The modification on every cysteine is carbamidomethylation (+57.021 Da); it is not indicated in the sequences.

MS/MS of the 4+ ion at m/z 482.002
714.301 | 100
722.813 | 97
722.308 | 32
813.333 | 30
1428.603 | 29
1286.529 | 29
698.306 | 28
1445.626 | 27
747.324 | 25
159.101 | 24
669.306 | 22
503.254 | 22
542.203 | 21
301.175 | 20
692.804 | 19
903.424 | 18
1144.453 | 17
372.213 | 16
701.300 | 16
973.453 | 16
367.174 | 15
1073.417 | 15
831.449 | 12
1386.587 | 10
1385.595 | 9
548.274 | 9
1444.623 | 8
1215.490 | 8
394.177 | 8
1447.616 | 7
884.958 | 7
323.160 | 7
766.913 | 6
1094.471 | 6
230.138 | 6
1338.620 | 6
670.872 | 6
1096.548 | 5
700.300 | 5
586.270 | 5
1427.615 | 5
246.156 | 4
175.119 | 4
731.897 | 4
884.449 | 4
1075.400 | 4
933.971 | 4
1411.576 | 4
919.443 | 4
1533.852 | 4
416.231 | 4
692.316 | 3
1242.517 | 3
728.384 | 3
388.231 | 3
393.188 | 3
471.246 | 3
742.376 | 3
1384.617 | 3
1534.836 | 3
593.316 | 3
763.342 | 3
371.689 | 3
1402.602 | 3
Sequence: M[Oxidation]TQALPRQPQRDASPGR, probability 90%
Chemical formula: C78H133N29O26S | Intensity explained: 13% | Backbone bonds with an ion: 7 of 16 | Species: Mus musculus
Labelled peaks:
714.301 | 100 unassigned
722.813 | 97 unassigned
722.308 | 32 unassigned
813.333 | 30 unassigned
1428.603 | 29 unassigned
1286.529 | 29 unassigned
698.306 | 28 unassigned
1445.626 | 27 unassigned
747.324 | 25 unassigned
159.101 | 24 z1
669.306 | 22 unassigned
503.254 | 22 unassigned
542.203 | 21 unassigned
301.175 | 20 unassigned
692.804 | 19 unassigned
903.424 | 18 unassigned
1144.453 | 17 unassigned
372.213 | 16 unassigned
701.300 | 16 unassigned
973.453 | 16 unassigned
367.174 | 15 unassigned
1073.417 | 15 unassigned
831.449 | 12 c7
1386.587 | 10 unassigned
1385.595 | 9 unassigned
548.274 | 9 z10 2+
1444.623 | 8 unassigned
1215.490 | 8 unassigned
394.177 | 8 c3
1447.616 | 7 unassigned
884.958 | 7 c16 2+ isotope
323.160 | 7 z9 3+
766.913 | 6 z14 2+
1094.471 | 6 unassigned
230.138 | 6 unassigned
1338.620 | 6 unassigned
670.872 | 6 c11 2+
1096.548 | 5 z10+H
700.300 | 5 unassigned
586.270 | 5 z6
1427.615 | 5 unassigned
246.156 | 4 unassigned
175.119 | 4 y1
731.897 | 4 unassigned
884.449 | 4 c16 2+
1075.400 | 4 unassigned
933.971 | 4 unassigned
1411.576 | 4 unassigned
919.443 | 4 unassigned
1533.852 | 4 unassigned
416.231 | 4 c7 2+
692.316 | 3 unassigned
1242.517 | 3 unassigned
728.384 | 3 c12 2+
388.231 | 3 unassigned
393.188 | 3 unassigned
471.246 | 3 z5
742.376 | 3 z7
1384.617 | 3 unassigned
1534.836 | 3 unassigned
593.316 | 3 unassigned
763.342 | 3 unassigned
371.689 | 3 z7 2+
1402.602 | 3 unassigned

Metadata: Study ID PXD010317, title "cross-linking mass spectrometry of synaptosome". Species sampled: Mus musculus. Experimental condition: run type: fraction series; strain: C57BL/6; material: cerebellum; extract: synaptosome fraction; treatment: DSSO cross-linking; fraction: SCX fraction 19. Protease: trypsin. Instrument and fragmentation method: LTQ Orbitrap Elite, ETD.